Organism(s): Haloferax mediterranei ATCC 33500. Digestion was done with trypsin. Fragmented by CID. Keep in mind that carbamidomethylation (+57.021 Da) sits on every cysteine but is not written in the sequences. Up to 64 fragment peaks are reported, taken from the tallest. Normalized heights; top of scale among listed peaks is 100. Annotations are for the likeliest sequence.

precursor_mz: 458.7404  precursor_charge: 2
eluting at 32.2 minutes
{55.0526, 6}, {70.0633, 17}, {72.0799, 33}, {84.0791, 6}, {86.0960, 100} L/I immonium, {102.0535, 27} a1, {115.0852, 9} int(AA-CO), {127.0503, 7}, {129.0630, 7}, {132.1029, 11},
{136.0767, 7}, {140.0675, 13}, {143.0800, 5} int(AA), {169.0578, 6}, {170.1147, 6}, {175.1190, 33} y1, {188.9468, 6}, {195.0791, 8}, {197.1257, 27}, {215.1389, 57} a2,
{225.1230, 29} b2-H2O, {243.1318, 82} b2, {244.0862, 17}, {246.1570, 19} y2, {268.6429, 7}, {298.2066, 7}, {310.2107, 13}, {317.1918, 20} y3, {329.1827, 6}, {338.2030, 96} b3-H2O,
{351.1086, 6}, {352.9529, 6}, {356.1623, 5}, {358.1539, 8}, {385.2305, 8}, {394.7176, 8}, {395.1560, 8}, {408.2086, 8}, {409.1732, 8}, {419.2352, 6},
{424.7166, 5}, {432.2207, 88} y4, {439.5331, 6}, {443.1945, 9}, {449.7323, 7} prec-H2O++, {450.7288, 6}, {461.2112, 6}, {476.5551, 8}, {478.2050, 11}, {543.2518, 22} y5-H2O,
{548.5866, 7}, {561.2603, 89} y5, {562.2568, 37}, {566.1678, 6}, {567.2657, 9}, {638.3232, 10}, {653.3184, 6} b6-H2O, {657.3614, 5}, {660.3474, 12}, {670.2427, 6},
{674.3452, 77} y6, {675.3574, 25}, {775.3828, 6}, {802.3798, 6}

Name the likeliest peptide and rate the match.
ELLEDAAR (high)

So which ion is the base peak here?
The peak at m/z 86.0960 is the ion L/I immonium, which here means the immonium ion of leucine or isoleucine.